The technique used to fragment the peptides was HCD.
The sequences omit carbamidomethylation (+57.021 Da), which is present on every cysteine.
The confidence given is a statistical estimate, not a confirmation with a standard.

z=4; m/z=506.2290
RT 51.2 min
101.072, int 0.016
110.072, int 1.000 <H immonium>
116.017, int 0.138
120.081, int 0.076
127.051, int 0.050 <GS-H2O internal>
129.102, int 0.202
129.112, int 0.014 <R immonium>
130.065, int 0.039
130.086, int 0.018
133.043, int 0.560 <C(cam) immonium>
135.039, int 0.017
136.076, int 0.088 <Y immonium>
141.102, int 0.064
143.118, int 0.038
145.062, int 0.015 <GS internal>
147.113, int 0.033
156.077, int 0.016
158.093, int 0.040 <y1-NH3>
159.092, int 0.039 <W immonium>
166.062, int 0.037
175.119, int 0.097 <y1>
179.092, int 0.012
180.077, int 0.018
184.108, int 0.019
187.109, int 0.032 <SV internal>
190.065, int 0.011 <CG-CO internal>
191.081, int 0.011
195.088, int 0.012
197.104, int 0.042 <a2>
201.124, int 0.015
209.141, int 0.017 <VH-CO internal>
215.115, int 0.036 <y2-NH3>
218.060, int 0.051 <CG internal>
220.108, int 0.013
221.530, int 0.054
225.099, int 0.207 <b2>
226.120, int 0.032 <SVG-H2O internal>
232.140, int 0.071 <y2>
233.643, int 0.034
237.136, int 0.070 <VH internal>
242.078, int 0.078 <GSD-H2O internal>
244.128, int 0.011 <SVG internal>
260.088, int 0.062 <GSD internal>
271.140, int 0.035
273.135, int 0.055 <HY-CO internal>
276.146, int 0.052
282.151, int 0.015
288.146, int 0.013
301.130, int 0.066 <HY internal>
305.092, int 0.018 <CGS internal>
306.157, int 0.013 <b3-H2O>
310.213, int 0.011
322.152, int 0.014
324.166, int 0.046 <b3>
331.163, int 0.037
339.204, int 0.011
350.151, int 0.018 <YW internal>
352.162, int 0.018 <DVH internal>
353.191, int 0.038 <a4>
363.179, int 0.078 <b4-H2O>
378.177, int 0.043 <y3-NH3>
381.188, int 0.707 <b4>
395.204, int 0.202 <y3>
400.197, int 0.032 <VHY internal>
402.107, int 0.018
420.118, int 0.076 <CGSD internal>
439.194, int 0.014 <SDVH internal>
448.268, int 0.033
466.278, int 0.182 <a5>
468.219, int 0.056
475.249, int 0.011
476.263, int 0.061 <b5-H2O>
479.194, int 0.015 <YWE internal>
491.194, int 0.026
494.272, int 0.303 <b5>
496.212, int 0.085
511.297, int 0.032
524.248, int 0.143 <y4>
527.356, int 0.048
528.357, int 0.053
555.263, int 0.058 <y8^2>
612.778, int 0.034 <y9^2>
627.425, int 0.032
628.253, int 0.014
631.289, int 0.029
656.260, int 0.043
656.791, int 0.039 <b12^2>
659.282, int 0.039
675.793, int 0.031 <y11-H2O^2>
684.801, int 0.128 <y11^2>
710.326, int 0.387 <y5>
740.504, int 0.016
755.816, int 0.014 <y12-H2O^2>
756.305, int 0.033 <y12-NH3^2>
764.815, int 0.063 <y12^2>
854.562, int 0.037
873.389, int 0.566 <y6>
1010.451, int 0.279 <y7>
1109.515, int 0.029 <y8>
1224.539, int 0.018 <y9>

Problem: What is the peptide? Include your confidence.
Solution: {"HSVGICGSDVHYWEYGR": 0.99}